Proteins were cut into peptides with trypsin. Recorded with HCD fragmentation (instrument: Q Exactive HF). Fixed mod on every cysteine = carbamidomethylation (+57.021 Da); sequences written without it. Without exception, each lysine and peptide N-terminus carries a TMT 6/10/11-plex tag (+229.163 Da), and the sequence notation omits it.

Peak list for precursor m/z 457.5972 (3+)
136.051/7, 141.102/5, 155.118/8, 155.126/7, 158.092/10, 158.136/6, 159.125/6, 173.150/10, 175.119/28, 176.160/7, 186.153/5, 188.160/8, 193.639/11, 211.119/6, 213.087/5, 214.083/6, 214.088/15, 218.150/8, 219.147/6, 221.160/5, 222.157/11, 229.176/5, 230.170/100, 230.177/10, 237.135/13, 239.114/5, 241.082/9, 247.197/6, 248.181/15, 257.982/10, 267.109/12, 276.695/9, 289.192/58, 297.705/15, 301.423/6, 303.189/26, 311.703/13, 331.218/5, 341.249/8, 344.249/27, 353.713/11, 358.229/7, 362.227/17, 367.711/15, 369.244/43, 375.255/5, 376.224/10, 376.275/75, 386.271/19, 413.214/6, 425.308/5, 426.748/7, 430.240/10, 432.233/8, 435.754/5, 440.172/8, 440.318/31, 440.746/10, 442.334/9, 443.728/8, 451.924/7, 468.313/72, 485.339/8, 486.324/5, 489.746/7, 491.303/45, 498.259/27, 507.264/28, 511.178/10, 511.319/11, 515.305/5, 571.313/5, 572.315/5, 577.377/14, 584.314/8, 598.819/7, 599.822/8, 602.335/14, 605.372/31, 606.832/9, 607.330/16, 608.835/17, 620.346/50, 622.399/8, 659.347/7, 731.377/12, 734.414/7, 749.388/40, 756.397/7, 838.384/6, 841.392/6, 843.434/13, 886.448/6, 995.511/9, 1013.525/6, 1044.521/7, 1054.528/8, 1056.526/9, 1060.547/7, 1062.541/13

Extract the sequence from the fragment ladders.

The neutral mass calculated from the precursor m/z 457.5972 and charge 3+ is 1369.770 Da.

y series from the C-terminal end, starting value H2O + H+ (19.018):
y1 376.275: +357.257 = K(+229.16)
y2 491.303: +115.028 = D
y3 620.346: +129.043 = E
y4 749.388: +129.042 = E
y5 886.448: +137.060 = H
Between the last y ion and the whole peptide (MH+): 484.33 = maybe R + V, after taking off the terminal +229.16; order not shown

The b series is read from the N-terminus and starts from a proton (1.007):
b1 386.271: +385.264 = R with the terminal +229.16
b2 485.339: +99.068 = V
b3 622.399: +137.060 = H
b(n) 995.511: +373.112 = residues left unassigned
Last b -> MH+ - H2O (whole peptide): 357.26 = K(+229.16)

With a calculated mass of 1369.772 Da, RVHEEDK is the matched peptide.

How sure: almost certain, 99%
Identified fragments: whole tag 230.17, y_1 376.28, b_2-NH3 468.31, y_3 620.35, y_2 491.30, y_4 749.39, b_3-NH3 605.37, b_6^2+ 498.26, b_3-NH3^2+ 303.19, b_1 386.27, b_4-NH3^2+ 367.71, y_3-H2O 602.34, b_3^2+ 311.70, y_4-H2O 731.38, b_1^2+ 193.64, b_4^2+ 376.22, b_5^2+ 440.75, int HEED 511.18, b_6 995.51, b_3 622.40, b_2 485.34, y_5^2+ 443.73, b_5-NH3^2+ 432.23, b_4-NH3 734.41, p-NH3^3+ 451.92, b_6-NH3^2+ 489.75, y_5 886.45